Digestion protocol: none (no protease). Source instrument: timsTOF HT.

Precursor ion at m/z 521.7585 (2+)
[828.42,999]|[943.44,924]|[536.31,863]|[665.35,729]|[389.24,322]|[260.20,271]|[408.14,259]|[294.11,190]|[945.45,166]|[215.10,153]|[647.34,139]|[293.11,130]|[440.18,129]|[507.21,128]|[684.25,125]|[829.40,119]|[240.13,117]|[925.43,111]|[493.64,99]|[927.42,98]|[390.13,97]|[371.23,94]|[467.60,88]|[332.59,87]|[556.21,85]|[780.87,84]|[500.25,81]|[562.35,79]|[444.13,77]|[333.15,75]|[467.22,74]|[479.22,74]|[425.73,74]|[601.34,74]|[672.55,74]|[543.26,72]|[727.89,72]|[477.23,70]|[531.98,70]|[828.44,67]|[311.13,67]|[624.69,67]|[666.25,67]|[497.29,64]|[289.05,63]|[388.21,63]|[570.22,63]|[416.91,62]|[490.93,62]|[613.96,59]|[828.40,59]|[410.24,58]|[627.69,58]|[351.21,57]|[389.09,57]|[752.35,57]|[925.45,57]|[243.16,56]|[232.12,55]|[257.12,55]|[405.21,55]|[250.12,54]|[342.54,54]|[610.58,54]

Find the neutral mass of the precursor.
The value is 1041.502 Da, the product of (m/z − 1.00728) and 2.

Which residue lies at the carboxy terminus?
It is leucine or isoleucine (L/I).

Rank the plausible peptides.
VDYEFEKL
Assignment confidence: 99%

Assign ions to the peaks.
* 215.10 = b2
* 260.20 = y2
* 293.11 = int(YE)
* 371.23 = y3-18
* 389.24 = y3
* 390.13 = int(DYE-18)
* 405.21 = int(FEK)
* 408.14 = int(DYE)
* 440.18 = int(YEF)
* 479.22 = a4
* 507.21 = b4
* 536.31 = y4
* 647.34 = y5-18
* 665.35 = y5
* 828.42 = y6
* 925.43 = y7-18
* 943.44 = y7

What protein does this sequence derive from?
Heat shock 70 kDa protein 12A (Hspa12a, Q8K0U4), residues 351 to 358.